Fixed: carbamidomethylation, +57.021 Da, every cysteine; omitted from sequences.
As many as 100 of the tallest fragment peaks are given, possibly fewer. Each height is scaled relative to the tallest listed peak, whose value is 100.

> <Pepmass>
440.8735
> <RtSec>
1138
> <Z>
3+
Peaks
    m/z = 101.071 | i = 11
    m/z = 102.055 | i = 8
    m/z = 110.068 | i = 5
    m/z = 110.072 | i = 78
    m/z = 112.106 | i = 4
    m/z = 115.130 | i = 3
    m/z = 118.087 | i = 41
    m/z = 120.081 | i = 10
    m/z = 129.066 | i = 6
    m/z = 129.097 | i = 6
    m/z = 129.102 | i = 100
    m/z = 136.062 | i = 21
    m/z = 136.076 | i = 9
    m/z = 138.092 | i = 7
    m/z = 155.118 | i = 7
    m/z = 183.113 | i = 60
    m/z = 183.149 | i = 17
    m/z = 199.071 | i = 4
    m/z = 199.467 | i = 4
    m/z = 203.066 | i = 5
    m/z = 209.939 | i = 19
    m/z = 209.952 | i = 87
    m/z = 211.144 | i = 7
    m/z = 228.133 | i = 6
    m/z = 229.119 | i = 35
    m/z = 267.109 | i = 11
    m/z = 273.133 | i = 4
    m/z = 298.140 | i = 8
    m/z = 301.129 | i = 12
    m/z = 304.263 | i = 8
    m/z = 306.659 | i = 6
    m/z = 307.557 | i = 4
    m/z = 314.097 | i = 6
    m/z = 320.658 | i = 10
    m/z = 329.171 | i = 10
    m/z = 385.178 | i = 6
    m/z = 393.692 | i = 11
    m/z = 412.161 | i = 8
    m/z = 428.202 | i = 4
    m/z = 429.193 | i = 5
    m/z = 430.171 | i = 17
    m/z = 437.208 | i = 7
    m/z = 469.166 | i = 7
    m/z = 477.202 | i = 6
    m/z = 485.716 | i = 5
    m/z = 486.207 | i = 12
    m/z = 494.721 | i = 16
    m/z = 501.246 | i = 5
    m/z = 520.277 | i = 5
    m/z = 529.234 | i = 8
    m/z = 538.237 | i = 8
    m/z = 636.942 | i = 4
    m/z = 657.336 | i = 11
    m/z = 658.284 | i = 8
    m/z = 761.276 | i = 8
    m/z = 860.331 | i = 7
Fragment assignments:
- imm. Q, 101.071
- imm. E, 102.055
- imm. H, 110.072
- y1, 118.087
- imm. Y, 136.076
- b2-NH3, 211.144
- y2-H2O, 228.133
- y2-NH3, 229.119
- b5-NH3++, 320.658
- b5++, 329.171
- b6-NH3++, 385.178
- b6++, 393.692
- int(EYH-H2O), 412.161
- b7-H2O++, 428.202
- int(EYH), 430.171
- b7++, 437.208
- int(HESD), 469.166
- b8-H2O++, 485.716
- b8-NH3++, 486.207
- b8++, 494.721
- b4, 520.277
- b9-H2O++, 529.234
- b9++, 538.237
- b5, 657.336
Call: KVEYHESDSQV (prob. 99%)
Mods: none; Theoretical neutral mass: 1319.5994 Da; Precursor error: -0.5 ppm; Share of listed intensity explained: 42%; Bonds covered: 7 of 10; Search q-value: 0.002; Precursor neutral mass: 1319.599 Da; Specificity: one end was not made by the enzyme

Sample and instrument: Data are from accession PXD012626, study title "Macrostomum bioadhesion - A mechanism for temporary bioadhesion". The origin of the sample is Macrostomum lignano. Recorded for this sample: strain: DV1. Enzyme used for proteolysis: trypsin. Peptides were fragmented with HCD and the spectra were recorded on Q Exactive.